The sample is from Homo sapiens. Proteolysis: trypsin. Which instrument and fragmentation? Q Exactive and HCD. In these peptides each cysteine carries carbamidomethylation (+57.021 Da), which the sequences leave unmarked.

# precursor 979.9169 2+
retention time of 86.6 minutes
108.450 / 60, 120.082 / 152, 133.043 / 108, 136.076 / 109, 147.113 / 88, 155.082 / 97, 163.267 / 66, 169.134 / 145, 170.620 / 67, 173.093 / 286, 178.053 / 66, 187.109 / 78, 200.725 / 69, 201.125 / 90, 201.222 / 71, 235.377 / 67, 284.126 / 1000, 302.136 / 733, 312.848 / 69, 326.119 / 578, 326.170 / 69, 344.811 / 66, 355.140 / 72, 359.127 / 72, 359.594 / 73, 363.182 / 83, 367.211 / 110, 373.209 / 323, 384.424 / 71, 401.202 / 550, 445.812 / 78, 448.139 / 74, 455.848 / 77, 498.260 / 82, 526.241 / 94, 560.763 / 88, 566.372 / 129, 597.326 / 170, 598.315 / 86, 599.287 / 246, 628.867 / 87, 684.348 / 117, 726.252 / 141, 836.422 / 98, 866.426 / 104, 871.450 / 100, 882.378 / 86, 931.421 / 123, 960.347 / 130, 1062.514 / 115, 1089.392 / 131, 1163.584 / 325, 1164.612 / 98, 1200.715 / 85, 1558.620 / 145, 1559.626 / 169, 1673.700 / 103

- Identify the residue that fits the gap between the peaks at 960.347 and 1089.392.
  The observed gap, 129.045, agrees with the residue mass of glutamate (E), 129.043.

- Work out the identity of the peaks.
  {"imm(F)": 120.082, "imm(C(cam))": 133.043, "b2-H2O": 155.082, "b2": 173.093, "internal-VS": 187.109, "b3-H2O": 284.126, "b3": 302.136, "y2": 326.119, "internal-EVP": 326.170, "a4": 373.209, "b4": 401.202, "b5": 498.260, "b6": 597.326, "internal-PVSWE": 599.287, "b7": 684.348, "y6": 726.252, "y8": 960.347, "y9": 1089.392, "y13": 1558.620, "y13 iso1": 1559.626}

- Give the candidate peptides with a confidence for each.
  ATEVPVSWESFNNGDCF
Reliability: secure, 99%

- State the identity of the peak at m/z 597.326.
  The ion b6 accounts for m/z 597.326: the first 6 residues (ATEVPV), charge 1+.

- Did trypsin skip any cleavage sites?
  The peptide contains none.

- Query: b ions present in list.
  b2, b3, b4, b5, b6 and b7.